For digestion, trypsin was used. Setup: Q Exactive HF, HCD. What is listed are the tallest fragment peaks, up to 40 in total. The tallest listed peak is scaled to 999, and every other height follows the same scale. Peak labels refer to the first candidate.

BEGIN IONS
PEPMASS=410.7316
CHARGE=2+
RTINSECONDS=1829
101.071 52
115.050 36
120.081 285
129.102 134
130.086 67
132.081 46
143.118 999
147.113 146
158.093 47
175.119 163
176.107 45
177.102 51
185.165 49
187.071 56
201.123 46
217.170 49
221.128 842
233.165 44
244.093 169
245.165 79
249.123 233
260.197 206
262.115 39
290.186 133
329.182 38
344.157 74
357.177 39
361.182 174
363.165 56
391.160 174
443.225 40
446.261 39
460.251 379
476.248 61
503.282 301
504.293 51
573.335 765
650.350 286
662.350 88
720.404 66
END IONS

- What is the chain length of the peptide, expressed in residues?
  Peptide length = 7 residues.

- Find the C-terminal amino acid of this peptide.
  Lysine, K.

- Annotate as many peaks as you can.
  y1 +K 147.113, y2 +I 260.197, y4 +GE 446.261, y5 +G 503.282, y6 +F 650.350, y1-H2O 129.102, y1-NH3 130.086, a1 143.118, a2 290.186, GGE internal 244.093, GGEI internal 357.177, FGGE internal 391.160, immonium F 120.081

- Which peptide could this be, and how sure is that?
  1. (+57.02)-IFGGEIK (0.90)

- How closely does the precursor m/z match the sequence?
  Compared with the calculated m/z (410.7318), the error amounts to -0.5 ppm.